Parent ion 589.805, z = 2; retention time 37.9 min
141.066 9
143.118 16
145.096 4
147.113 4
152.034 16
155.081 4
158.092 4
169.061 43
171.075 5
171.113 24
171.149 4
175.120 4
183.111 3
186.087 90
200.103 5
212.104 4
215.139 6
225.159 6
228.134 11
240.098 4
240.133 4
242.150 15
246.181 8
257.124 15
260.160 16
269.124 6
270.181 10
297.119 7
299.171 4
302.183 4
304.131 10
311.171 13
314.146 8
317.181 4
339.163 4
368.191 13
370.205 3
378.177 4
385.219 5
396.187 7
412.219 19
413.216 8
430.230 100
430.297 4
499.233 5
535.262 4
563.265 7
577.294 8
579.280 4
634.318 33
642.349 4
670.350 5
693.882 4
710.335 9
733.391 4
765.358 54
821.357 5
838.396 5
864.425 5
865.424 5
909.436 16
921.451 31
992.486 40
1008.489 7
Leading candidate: VAVAQFSDDVK (good)
PTMs: none
Share of listed intensity explained: 13%
Protein match: Collagen alpha-3(VI) chain (COL6A3, E1BB91)
Species: Bos taurus
Stretches of unproven order: V1-A2, S7-D9
Peak assignments:
147.113,y1+
246.181,y2+
563.265,y5+
710.335,y6+
838.396,y7+
909.436,y8+
1008.489,y9+
171.113,b2+
270.181,b3+
143.118,a2+

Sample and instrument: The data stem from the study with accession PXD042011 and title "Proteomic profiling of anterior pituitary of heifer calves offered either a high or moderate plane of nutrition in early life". Source species: Bos taurus. Experimental condition: material: anterior pituitary; time: 21 weeks of age. Peptides were produced with trypsin as the protease. Tandem mass spectra were obtained on Q Exactive HF by means of HCD fragmentation.